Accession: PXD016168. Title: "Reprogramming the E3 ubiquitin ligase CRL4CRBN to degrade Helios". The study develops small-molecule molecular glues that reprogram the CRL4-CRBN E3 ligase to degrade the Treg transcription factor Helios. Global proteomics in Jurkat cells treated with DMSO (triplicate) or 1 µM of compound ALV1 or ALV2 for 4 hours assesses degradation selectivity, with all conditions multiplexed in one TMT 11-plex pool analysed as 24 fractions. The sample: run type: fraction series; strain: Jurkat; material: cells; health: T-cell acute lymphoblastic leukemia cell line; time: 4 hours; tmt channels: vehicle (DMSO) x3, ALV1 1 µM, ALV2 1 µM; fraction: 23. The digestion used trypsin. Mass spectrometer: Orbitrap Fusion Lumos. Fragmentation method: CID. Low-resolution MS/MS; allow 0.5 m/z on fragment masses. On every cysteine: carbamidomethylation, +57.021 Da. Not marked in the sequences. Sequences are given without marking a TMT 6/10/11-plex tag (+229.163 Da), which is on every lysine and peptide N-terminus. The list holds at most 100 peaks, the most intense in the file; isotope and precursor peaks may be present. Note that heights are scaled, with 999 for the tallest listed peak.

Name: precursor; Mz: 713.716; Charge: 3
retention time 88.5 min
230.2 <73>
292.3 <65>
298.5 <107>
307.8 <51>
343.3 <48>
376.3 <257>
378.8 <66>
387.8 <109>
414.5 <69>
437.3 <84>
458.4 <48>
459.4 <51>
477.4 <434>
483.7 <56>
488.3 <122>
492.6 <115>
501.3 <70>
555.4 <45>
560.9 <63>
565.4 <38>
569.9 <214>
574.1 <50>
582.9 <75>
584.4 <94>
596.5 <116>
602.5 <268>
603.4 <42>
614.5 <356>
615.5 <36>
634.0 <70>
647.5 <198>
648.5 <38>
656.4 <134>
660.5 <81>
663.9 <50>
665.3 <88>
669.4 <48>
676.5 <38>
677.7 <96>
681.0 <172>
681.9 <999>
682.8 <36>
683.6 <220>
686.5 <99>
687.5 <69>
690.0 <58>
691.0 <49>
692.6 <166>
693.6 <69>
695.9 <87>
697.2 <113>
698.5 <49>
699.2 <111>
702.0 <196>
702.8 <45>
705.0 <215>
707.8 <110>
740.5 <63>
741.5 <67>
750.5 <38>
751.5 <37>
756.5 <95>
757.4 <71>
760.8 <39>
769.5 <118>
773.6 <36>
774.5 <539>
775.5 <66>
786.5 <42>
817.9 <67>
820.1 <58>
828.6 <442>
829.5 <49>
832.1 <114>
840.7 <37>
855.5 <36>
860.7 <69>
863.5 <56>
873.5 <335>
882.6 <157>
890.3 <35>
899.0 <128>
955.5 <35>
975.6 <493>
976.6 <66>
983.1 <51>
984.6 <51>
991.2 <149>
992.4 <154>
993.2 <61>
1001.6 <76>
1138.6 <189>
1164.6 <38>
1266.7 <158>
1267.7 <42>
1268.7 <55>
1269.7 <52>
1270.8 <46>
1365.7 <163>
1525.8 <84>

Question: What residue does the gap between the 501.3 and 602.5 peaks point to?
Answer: The interval measures 101.2 and matches threonine (T), residue mass 101.0.

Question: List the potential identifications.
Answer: LASTPEFYQVCHTK
Estimated probability: 0.99

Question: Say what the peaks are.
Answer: 774.5 [y4]; 975.6 [b7]; 828.6 [b6]; 477.4 [y2]; 614.5 [y3]; 873.5 [y5]; 602.5 [b4]; 376.3 [y1]; 683.6 [b10(2+)]; 569.9 [b8(2+)]; 647.5 [y8-H2O(2+)]; 1138.6 [b8]; 1365.7 [b10]; 1266.7 [b9]; 882.6 [b13(2+)]; 656.4 [y8(2+)]; 899.0 [y13(2+)]; 488.3 [b7(2+)]; 769.5 [y10(2+)]; 596.5 [y3-H2O]; 832.1 [b12(2+)]; 707.8 [p-H2O(3+)]; 387.8 [y4(2+)]; 756.5 [y4-H2O]; 584.4 [b4-H2O]; 1525.8 [b11]; 437.3 [y5(2+)]; 1001.6 [y6]; 582.9 [y7(2+)]; 501.3 [b3]; 634.0 [b9(2+)]; 414.5 [b2]; 976.6 [b7 M+1]; 775.5 [y4 M+1]; 560.9 [b8-H2O(2+)]; 820.1 [y11(2+)]; 863.5 [y12(2+)]; 984.6 [y6-NH3]; 307.8 [y3(2+)]; 459.4 [y2-H2O]; 829.5 [b6 M+1]; 343.3 [b1]; 1267.7 [b9 M+1]; 603.4 [b4 M+1]; 1164.6 [y7]; 615.5 [y3 M+1]; 855.5 [y5-H2O]

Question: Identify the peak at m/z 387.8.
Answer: Peak at m/z 387.8, assigned y4(2+): the last 4 residues (CHTK), charge 2+.